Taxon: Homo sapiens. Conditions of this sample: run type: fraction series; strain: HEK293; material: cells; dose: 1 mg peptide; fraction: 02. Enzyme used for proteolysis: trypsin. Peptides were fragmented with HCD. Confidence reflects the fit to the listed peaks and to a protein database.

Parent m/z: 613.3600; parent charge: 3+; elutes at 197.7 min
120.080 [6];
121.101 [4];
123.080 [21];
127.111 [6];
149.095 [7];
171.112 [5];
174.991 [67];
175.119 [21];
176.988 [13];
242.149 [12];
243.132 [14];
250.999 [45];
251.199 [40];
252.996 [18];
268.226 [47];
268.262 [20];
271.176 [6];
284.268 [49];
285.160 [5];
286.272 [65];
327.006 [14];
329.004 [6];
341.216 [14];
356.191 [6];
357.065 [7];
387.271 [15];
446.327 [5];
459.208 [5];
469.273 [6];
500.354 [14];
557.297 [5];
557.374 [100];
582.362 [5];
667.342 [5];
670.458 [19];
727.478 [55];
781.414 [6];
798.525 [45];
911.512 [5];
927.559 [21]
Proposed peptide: LQNLLSELEAGLGIVLR (confidence 0.99)
Modifications: none | Monoisotopic mass: 1837.0673 Da | Protein's organism: Homo sapiens | Precursor neutral mass: 1837.058 Da
Marked peaks: 175.12 = y1 | 387.27 = y3 | 500.35 = y4 | 557.37 = y5 | 670.46 = y6 | 727.48 = y7 | 798.53 = y8 | 927.56 = y9 | 242.15 = b2 | 356.19 = b3 | 469.27 = b4 | 582.36 = b5 | 911.51 = b8 | 271.18 = y2-NH3 | 781.41 = b7-NH3 | 171.11 = int(GL) | 243.13 = int(EL) | 341.22 = int(NLL) | 459.21 = int(SELE)